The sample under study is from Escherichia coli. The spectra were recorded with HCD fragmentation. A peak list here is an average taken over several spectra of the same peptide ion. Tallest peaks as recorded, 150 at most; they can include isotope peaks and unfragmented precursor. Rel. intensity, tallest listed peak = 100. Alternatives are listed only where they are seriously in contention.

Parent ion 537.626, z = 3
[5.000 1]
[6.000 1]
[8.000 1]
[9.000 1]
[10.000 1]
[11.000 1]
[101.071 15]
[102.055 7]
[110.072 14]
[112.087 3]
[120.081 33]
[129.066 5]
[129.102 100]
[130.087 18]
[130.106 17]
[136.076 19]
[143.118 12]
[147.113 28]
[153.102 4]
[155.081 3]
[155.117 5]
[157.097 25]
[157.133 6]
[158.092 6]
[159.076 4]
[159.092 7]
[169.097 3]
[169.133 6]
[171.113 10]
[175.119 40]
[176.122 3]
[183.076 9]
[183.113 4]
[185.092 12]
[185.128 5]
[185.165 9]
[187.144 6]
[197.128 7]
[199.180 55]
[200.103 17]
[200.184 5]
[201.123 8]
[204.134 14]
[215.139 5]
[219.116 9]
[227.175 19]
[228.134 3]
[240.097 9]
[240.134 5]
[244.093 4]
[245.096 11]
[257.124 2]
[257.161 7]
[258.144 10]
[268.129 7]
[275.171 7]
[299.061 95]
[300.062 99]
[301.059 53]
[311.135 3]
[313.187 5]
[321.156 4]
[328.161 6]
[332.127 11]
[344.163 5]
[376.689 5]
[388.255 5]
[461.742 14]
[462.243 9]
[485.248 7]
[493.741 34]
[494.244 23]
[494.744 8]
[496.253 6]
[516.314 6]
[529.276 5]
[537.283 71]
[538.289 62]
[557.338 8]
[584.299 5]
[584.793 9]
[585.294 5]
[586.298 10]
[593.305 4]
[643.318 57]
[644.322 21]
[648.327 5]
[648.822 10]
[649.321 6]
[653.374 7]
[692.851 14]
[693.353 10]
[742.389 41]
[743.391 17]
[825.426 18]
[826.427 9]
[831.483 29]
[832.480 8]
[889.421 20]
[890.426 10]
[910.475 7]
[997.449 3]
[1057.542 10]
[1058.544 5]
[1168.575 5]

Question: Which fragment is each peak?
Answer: 129.102: y1-H2O | 199.180: a2 | 120.081: F immonium | 147.113: y1 | 227.175: b2 | 130.087: y1-NH3 | 130.106: y1-H2O M+1 | 101.071: Q immonium | 110.072: H immonium | 692.851: y11^2 | 648.822: y10-NH3^2 | 693.353: y11^2 M+1 | 258.144: y2-NH3 | 1057.542: y8 | 584.793: y9-NH3^2 | 462.243: y11^3 | 653.374: y5 | 910.475: y7 | 257.161: y2-H2O | 275.171: y2 | 102.055: E immonium | 649.321: y10-NH3^2 M+1 | 516.314: y4 | 328.161: int. AQQ | 200.184: a2 M+1 | 529.276: y8^2 | 584.299: y9-H2O^2 | 648.327: y10-H2O^2 | 1168.575: y9-NH3 | 1058.544: y8 M+1 | 585.294: y9-NH3^2 M+1 | 313.187: int. LAQ | 388.255: y3 | 593.305: y9^2

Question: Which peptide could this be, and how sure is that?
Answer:
* LLAQQFEQHQIQK: very high